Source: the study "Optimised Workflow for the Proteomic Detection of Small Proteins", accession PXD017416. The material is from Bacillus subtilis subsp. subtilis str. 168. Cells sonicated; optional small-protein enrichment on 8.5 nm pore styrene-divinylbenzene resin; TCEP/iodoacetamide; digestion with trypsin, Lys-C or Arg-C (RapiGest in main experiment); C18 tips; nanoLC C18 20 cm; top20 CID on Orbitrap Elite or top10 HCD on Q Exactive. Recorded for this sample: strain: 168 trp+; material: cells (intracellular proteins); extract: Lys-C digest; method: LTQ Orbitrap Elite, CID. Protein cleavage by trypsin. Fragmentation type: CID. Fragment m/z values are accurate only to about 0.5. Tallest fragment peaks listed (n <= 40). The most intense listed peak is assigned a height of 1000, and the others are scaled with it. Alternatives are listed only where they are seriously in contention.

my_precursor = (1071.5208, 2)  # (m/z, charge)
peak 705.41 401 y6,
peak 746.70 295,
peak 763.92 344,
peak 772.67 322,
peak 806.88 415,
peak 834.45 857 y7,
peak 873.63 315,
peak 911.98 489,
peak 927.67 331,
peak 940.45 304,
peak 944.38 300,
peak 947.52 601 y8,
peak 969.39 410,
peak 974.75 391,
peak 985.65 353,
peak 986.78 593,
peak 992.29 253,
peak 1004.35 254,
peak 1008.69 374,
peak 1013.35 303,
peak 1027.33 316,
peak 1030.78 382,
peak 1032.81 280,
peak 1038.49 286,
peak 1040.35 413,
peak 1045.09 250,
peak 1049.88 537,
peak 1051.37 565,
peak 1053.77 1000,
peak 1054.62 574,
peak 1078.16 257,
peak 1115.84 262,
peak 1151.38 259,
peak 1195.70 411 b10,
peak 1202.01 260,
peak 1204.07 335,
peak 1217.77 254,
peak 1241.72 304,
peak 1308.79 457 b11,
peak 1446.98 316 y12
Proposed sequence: AAYDQFEQELLETSQELK - 60%; alternatively another sequence or form - 40%